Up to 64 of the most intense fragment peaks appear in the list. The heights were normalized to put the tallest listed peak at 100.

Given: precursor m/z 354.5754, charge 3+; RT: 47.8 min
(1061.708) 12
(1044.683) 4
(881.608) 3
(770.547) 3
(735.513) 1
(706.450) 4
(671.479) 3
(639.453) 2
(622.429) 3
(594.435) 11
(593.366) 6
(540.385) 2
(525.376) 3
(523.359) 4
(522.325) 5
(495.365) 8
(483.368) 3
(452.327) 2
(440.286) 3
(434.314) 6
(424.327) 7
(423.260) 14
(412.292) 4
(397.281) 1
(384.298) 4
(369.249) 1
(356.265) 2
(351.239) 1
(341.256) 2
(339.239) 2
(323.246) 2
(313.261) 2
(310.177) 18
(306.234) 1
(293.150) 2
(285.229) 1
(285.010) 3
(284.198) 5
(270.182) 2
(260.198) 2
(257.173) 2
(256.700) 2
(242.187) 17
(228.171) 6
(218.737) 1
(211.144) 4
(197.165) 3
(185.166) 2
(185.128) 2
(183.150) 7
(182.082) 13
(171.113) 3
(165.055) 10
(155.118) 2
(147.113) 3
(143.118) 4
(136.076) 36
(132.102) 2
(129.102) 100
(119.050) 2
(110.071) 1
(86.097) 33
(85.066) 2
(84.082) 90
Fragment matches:
* 84.082 = Imm-K-17
* 86.097 = Imm-L/I
* 136.076 = Imm-Y
* 182.082 = y1
* 211.144 = b2-17
* 228.171 = b2
* 284.198 = int LAV
* 293.150 = y2-17
* 310.177 = y2
* 339.239 = b3-17
* 341.256 = int VKL
* 356.265 = b3
* 397.281 = int LAVL
* 412.292 = int VKLA
* 423.260 = y3
* 452.327 = b4-17
* 522.325 = y4
* 523.359 = b5-17
* 540.385 = b5
* 593.366 = y5
* 622.429 = b6-17
* 639.453 = b6
* 706.450 = y6
* 735.513 = b7-17
* 1061.708 = p
Rank 1: KVKLAVLKY, probability 99%
Molecular formula: C52H92N12O11; Precursor mass error: +3.3 ppm; Bond coverage: 7 of 8; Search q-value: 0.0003

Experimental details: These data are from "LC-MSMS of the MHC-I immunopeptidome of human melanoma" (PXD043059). Material from Homo sapiens was analysed. The sample: extract: MHC class I immunoprecipitated peptides. Digestion protocol: none (no protease). These spectra were measured on orbitrap.